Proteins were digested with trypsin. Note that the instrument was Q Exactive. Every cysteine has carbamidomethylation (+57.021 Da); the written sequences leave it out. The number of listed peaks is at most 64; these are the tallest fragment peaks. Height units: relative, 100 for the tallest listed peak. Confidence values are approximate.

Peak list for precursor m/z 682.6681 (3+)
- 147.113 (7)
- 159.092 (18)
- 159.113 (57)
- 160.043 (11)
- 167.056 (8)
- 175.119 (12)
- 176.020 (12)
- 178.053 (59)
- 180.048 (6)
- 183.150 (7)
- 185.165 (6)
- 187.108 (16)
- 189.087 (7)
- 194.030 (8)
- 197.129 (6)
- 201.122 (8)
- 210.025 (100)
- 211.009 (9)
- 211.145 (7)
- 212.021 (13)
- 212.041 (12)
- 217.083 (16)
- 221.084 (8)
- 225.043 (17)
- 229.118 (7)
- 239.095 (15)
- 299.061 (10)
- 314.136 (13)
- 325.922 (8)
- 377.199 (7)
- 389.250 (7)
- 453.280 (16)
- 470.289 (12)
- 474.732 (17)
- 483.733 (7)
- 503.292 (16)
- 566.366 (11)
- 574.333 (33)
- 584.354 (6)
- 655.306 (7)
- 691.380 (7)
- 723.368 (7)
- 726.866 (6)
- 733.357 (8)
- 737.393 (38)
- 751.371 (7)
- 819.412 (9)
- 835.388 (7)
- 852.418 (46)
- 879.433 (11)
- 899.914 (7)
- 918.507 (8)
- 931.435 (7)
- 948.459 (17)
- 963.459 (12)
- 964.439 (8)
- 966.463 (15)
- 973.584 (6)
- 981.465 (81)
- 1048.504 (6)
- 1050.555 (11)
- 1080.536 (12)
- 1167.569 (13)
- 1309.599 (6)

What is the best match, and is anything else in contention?
- KHENLEQSVEDYANTIR, probability 99%

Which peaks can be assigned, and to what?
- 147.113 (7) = unknown
- 159.092 (18) = unknown
- 159.113 (57) = int. SV-CO
- 160.043 (11) = unknown
- 167.056 (8) = unknown
- 175.119 (12) = y1
- 176.020 (12) = unknown
- 178.053 (59) = unknown
- 180.048 (6) = unknown
- 183.150 (7) = unknown
- 185.165 (6) = unknown
- 187.108 (16) = int. SV
- 189.087 (7) = unknown
- 194.030 (8) = unknown
- 197.129 (6) = unknown
- 201.122 (8) = int. VE-CO
- 210.025 (100) = unknown
- 211.009 (9) = unknown
- 211.145 (7) = unknown
- 212.021 (13) = unknown
- 212.041 (12) = unknown
- 217.083 (16) = unknown
- 221.084 (8) = unknown
- 225.043 (17) = unknown
- 229.118 (7) = int. VE
- 239.095 (15) = unknown
- 299.061 (10) = unknown
- 314.136 (13) = unknown
- 325.922 (8) = unknown
- 377.199 (7) = b3-H2O
- 389.250 (7) = y3
- 453.280 (16) = unknown
- 470.289 (12) = unknown
- 474.732 (17) = b8-H2O^2+
- 483.733 (7) = b8^2+
- 503.292 (16) = y4
- 566.366 (11) = unknown
- 574.333 (33) = y5
- 584.354 (6) = unknown
- 655.306 (7) = b11^2+
- 691.380 (7) = unknown
- 723.368 (7) = unknown
- 726.866 (6) = unknown
- 733.357 (8) = b6-H2O
- 737.393 (38) = y6
- 751.371 (7) = b6
- 819.412 (9) = unknown
- 835.388 (7) = y7-NH3
- 852.418 (46) = y7
- 879.433 (11) = b7
- 899.914 (7) = unknown
- 918.507 (8) = unknown
- 931.435 (7) = unknown
- 948.459 (17) = b8-H2O
- 963.459 (12) = y8-H2O
- 964.439 (8) = y8-NH3
- 966.463 (15) = b8
- 973.584 (6) = unknown
- 981.465 (81) = y8
- 1048.504 (6) = b9-NH3
- 1050.555 (11) = unknown
- 1080.536 (12) = y9
- 1167.569 (13) = y10
- 1309.599 (6) = b11

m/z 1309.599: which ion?
m/z 1309.599 corresponds to b11, i.e. the first 11 residues (KHENLEQSVED), charge 1+.